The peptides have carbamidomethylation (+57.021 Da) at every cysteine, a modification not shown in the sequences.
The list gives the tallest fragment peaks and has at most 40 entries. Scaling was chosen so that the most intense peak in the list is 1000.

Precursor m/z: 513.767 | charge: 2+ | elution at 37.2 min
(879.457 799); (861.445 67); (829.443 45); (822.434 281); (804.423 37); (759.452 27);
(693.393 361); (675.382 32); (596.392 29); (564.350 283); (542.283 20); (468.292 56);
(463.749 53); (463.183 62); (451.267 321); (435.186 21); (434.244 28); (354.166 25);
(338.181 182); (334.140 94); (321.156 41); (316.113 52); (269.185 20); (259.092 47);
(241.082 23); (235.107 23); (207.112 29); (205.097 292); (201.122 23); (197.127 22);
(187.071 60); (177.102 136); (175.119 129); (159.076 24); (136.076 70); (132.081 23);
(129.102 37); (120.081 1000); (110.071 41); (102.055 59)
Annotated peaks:
y1	175.119
y2	338.181
y3	451.267
y4	564.350
y5	693.393
y6	822.434
y7	879.457
b2	205.097
b3	334.140
b4	463.183
y2-NH3	321.156
y3-NH3	434.244
y5-H2O	675.382
y6-H2O	804.423
y7-H2O	861.445
a2	177.102
a4	435.186
internal-GE-CO	159.076
internal-GE	187.071
internal-EE-H2O	241.082
internal-EE	259.092
internal-GEE	316.113
immonium E	102.055
immonium F	120.081
immonium Y	136.076
Peptide: FGEEILYR, probability 99%
Modifications: none | Chemical formula: C48H71N11O14 | Theoretical neutral mass: 1025.5182 Da | Cleavages seen: 7 of 7 | Neutral mass: 1025.519 Da

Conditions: The method of fragmentation was HCD. The sample consists of synthetic peptides.